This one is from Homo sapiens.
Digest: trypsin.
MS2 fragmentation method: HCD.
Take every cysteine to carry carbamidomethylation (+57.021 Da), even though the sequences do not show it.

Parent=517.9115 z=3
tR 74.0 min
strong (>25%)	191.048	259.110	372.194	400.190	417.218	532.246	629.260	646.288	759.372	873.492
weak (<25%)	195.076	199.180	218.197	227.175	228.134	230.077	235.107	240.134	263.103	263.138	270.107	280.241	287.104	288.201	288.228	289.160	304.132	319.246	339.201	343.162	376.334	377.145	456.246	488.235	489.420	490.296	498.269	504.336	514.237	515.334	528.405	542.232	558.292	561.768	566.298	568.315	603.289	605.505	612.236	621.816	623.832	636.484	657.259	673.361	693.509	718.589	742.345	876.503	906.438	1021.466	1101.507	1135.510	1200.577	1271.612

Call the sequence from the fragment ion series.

The uncharged mass of the precursor at m/z 517.9115 (3+) is 1550.713 Da.

We read the y series from the C-terminus, starting from water plus a proton (19.018):
y2 289.160: +270.142 = tentatively N + R, order unknown
y4 532.246: +243.086 = tentatively D + Q, or E + N, or G + W, order unknown
y6 759.372: +227.126 = tentatively A + R, or L/I + N, or Q + V, order unknown
y8 1021.466: +262.094 = tentatively D + F, or M + M, order unknown
From the final y ion to the full peptide (MH+): 530.25 = an unread stretch

b series, N-terminal residue first, counted from a proton (1.007):
b1 191.048: +190.041 = M(+15.99) with the terminal +43.01
b2 304.132: +113.084 = L/I
b3 417.218: +113.086 = L/I
b5 646.288: +229.070 = tentatively D + N, order unknown
b7 906.438: +260.150 = tentatively F + L/I, order unknown
b9 1135.510: +229.072 = tentatively D + N, order unknown
From: last b ion; to: whole peptide (MH+ - H2O); difference: 398.20 = an unread stretch

Across the two ladders, b 417.218 to the complement of y 1021.466: 114.04 = N
Across the two ladders, b 646.288 to the complement of y 1021.466: 115.03 = D
Across the two ladders, b 646.288 to the complement of y 759.372: 147.07 = F
Across the two ladders, b 906.438 to the complement of y 759.372: 113.08 = L/I
Across the two ladders, b 906.438 to the complement of y 532.246: 114.04 = N
Across the two ladders, b 1135.510 to the complement of y 532.246: 115.03 = D
Across the two ladders, b 1135.510 to the complement of y 289.160: 128.06 = Q

Partial sequence: (carb)-M(ox)LLNDFLNDQ[270.142]. L stands for leucine or isoleucine, which have the same mass.

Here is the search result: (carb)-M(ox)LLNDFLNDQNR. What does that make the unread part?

270.142 = NR (calculated 270.144)
Calculated mass 1550.715 Da; observed 1550.713 Da.

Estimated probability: 99%
Peak assignments:
191.05 → b1+
199.18 → LL-CO internal
227.18 → LL internal
228.13 → LN internal
230.08 → ND internal
235.11 → DF-CO internal
240.13 → b2-CH4SO+
263.10 → DF internal
289.16 → y2+
304.13 → b2+
343.16 → LND internal
377.15 → NDF internal
400.19 → y3-NH3+
417.22 → b3+
456.25 → LLND internal
514.24 → b4-NH3+
532.25 → y4+
629.26 → b5-NH3+
646.29 → b5+
742.35 → y6-NH3+
759.37 → y6+
906.44 → b7+
1021.47 → y8+
1135.51 → b9+